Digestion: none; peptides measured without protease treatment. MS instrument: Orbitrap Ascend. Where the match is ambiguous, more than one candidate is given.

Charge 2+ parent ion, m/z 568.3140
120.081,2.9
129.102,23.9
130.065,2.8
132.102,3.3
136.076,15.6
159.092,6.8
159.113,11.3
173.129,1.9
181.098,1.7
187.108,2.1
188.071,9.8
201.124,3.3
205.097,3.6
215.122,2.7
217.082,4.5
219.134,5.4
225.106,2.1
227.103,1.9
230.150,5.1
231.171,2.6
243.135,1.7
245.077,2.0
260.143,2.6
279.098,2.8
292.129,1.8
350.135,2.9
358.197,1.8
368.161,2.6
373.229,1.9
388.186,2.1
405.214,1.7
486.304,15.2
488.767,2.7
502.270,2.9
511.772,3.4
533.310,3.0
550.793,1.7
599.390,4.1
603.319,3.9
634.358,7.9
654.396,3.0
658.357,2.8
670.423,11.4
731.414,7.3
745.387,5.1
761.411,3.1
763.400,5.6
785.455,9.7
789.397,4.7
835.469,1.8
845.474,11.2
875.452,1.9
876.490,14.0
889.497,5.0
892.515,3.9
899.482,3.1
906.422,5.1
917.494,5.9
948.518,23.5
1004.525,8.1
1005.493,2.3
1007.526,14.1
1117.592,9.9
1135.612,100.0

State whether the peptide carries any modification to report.
No.

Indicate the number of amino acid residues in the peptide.
The peptide has 9 residues.

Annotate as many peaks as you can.
y(8) = 1007.53, y(7) = 876.49, b(8) = 1004.53, y(5) = 634.36, b(6) = 731.41, immonium W = 159.09, b(7) = 917.49, y(6) = 763.40, y(2) = 219.13, y(6)-H2O = 745.39, a(7) = 889.50, b(5) = 603.32, y(2)-H2O = 201.12, y(1) = 132.10, b(7)-H2O = 899.48, y(4) = 533.31, b(4) = 502.27, b(2) = 260.14, b(3) = 373.23, y(3) = 405.21

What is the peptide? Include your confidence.
KMLETKWSL
How sure: 0.99

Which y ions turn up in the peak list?
y1, y2, y3, y4, y5, y6, y7 and y8.